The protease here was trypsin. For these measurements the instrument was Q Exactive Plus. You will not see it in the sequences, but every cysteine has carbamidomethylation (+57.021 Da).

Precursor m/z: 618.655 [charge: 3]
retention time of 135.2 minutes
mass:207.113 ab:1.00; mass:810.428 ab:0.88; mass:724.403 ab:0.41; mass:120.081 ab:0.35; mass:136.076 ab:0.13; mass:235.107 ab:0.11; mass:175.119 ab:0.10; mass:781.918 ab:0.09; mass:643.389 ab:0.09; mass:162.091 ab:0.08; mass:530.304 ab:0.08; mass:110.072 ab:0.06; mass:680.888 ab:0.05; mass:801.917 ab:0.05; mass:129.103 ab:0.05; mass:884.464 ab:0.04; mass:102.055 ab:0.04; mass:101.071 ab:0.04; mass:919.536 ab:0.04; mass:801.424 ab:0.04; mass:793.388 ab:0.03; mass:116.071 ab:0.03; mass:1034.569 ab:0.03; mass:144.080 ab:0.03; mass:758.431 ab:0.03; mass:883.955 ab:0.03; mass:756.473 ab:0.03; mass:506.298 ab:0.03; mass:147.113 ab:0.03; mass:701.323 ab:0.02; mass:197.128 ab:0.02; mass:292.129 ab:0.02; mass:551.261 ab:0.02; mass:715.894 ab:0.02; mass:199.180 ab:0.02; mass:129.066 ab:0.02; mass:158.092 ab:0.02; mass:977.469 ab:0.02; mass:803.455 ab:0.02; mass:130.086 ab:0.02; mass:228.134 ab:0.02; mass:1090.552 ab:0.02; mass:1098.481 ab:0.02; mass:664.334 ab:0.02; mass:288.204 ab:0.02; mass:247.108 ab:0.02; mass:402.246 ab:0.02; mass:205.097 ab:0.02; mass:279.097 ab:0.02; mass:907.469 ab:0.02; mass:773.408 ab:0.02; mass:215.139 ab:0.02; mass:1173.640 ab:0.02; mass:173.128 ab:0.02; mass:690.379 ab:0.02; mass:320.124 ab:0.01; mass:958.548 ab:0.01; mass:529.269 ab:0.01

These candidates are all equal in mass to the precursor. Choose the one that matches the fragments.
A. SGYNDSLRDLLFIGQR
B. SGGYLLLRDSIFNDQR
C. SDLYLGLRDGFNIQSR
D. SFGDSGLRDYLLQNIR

Candidate D: SFGDSGLRDYLLQNIR. The number of matched b and y ions is 2 for A, 2 for B, 3 for C and 16 for D.

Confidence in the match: almost certain, 99%
Peak assignments: 101.071 (immonium Q); 120.081 (immonium F); 136.076 (immonium Y); 158.092 (y(1)-NH3); 175.119 (y(1)); 205.097 (internal-FG); 207.113 (a(2)); 228.134 (internal-NI); 235.107 (b(2)); 279.097 (internal-DY); 288.204 (y(2)); 292.129 (b(3)); 320.124 (internal-FGD); 402.246 (y(3)); 530.304 (y(4)); 643.389 (y(5)); 680.888 (y(11)^2+); 715.894 (y(12)-NH3^2+); 724.403 (y(12)^2+); 756.473 (y(6)); 773.408 (y(13)-NH3^2+); 781.918 (y(13)^2+); 801.424 (y(14)-H2O^2+); 801.917 (y(14)-NH3^2+); 810.428 (y(14)^2+); 883.955 (y(15)^2+); 884.464 (y(15)^2+ iso1); 919.536 (y(7)); 1034.569 (y(8)); 1098.481 (b(10)); 1173.640 (y(9)-NH3)